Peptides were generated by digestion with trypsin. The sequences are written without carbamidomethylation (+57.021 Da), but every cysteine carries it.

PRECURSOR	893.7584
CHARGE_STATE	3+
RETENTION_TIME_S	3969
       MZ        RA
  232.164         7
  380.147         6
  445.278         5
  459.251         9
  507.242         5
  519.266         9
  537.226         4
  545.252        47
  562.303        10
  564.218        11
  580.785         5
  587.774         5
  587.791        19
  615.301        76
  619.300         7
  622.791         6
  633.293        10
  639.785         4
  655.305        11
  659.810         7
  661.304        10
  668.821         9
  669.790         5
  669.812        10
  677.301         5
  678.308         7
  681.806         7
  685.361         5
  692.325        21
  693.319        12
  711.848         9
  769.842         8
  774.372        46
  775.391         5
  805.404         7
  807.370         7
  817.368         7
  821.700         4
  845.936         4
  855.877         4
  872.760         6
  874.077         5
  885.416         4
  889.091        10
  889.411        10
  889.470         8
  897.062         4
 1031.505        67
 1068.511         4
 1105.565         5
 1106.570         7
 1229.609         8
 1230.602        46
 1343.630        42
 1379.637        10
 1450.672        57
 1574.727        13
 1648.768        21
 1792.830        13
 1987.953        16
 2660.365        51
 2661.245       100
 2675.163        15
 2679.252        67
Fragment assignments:
  545.252 y5
  692.325 y6
  805.404 y7
  1031.505 y9
  1229.609 y11
  615.301 y11^2+
  1343.630 y12
  1574.727 y14
  1792.830 y16
  661.304 b6
  774.372 b7
  1105.565 b10
  633.293 b11^2+
  668.821 b12^2+
  1450.672 b13
  1648.768 b15
  1987.953 b18
  507.242 y9-H2O^2+
  659.810 b12-H2O^2+
  2679.252 precursor
  445.278 int AIIF
Sequence: TMNKDAIIFACANPTPEIFPDDAK
Probability correct: 0.90
Chemical formula: C118H183N29O38S2; Precursor mass error: -7.0 ppm; Intensity explained: 53%; Cleavages seen: 11 of 23; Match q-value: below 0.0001; Observed mass: 2678.253 Da; Stretches of unproven order: T1-A6, F9-A10, P14-T15, P16-E17, P20-K24